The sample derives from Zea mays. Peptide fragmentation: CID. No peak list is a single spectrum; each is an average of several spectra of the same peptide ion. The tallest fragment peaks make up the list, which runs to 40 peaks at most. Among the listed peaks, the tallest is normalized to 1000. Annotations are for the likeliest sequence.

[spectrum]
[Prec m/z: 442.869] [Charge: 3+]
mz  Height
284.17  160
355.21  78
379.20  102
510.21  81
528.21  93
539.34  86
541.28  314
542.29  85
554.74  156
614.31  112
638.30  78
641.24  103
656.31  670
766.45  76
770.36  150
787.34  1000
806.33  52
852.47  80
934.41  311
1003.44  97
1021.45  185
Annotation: 284.17 [y2+], 355.21 [y3+], 541.28 [y4+], 656.31 [y5+], 787.34 [y6+], 934.41 [y7+], 1021.45 [y8+], 554.74 [y9++], 638.30 [y5-H2O+], 1003.44 [y8-H2O+], 510.21 [int DWAH], 542.29 [y4+ iso1]
Best hit: AFSSFMDWAHK, probability 99%
Mods: none
Molecular formula: C62H83N15O16S
Theoretical neutral mass: 1325.5863 Da
Stretches of unproven order: A1-F2, H10-K11